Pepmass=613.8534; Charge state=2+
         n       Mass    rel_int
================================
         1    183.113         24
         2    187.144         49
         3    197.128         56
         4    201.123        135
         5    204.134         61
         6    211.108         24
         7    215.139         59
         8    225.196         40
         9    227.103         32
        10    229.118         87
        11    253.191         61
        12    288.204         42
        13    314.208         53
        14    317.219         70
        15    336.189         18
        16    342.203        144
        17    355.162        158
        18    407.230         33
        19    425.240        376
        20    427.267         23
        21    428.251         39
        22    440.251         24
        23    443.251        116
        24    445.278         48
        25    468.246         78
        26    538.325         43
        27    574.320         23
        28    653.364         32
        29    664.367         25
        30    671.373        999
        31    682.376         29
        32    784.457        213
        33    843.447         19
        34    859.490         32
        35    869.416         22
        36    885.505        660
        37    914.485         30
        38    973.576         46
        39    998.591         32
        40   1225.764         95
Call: (fo)-SLITLPEQLGK 90%
Chemical formula: C55H95N13O18; Calculated monoisotopic mass: 1225.6918 Da; Bonds covered: 8 of 10; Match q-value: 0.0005; Protein: Nucleoporin NUP82 (NUP82, P40368); Residues: 362-372; Organism: Saccharomyces cerevisiae; Neutral mass: 1225.692 Da; Order taken from the database: S1-L2, G10-K11
Assignments: {"187.144": "IT-CO internal", "197.128": "IT-H2O internal", "201.123": "a2", "204.134": "y2", "211.108": "b2-H2O", "215.139": "IT internal", "227.103": "PE internal", "229.118": "b2", "314.208": "a3", "317.219": "y3", "336.189": "y6++", "342.203": "b3", "355.162": "PEQ internal", "425.240": "b4-H2O", "427.267": "y4-H2O", "428.251": "y4-NH3", "443.251": "b4", "445.278": "y4", "468.246": "LPEQ internal", "538.325": "b5-H2O", "574.320": "y5", "653.364": "y6-H2O", "671.373": "y6", "784.457": "y7", "885.505": "y8", "998.591": "y9"}

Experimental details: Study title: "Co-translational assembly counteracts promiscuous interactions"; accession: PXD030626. The sample was taken from Saccharomyces cerevisiae. Recorded for this sample: material: affinity pull-down eluate. The digest was prepared with trypsin. Instrument for these spectra: Orbitrap Fusion Lumos. These are deconvoluted peaks, so an ion of higher charge, the precursor included, can appear at its 1+ m/z.